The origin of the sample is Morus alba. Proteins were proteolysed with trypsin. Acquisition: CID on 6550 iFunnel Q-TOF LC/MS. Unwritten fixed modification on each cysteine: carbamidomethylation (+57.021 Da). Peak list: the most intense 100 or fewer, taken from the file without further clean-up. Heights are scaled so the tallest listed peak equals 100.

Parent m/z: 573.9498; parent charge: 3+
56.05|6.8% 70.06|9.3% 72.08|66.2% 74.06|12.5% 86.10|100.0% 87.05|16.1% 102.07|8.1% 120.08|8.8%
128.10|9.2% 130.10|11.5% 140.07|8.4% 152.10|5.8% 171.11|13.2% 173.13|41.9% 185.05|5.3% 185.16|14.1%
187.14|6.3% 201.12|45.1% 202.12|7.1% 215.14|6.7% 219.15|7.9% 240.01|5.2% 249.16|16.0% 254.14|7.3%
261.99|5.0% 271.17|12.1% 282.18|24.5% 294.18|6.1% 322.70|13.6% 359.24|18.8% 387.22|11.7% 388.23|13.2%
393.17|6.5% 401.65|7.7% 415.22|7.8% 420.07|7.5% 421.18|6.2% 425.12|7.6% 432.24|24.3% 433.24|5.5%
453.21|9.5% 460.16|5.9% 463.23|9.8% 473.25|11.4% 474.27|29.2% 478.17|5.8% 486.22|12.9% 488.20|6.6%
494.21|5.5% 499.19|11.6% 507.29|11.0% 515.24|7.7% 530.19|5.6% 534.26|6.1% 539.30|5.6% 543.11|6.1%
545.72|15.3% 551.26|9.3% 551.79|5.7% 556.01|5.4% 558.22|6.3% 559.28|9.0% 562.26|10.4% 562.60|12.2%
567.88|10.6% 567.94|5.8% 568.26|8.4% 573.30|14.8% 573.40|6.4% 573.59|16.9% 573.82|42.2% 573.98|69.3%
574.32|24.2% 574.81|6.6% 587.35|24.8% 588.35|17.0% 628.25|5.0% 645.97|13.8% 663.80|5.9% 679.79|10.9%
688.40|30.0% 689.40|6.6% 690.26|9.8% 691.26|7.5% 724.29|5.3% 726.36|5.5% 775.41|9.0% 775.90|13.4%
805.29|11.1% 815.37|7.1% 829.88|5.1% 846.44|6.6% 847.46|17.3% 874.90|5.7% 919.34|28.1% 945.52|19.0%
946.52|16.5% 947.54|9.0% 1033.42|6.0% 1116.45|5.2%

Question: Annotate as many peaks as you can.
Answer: y3 = 359.24, y4 = 474.27, y5 = 587.35, y5(2+) = 294.18, y6 = 688.40, b4 = 488.20, b6 = 690.26, b7 = 805.29, b8 = 919.34, b8(2+) = 460.16, y2-17 = 271.17, b10-17 = 1116.45, b10-18(2+) = 558.22, parent-18(3+) = 567.94, parent-17(3+) = 568.26, imm. T = 74.06, imm. L/I = 86.10, imm. N = 87.05, y6 13C = 689.40

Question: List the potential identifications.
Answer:
1) DRTDDSDNLTLDAIR [0.90]

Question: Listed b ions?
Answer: b4, b6, b7 and b8.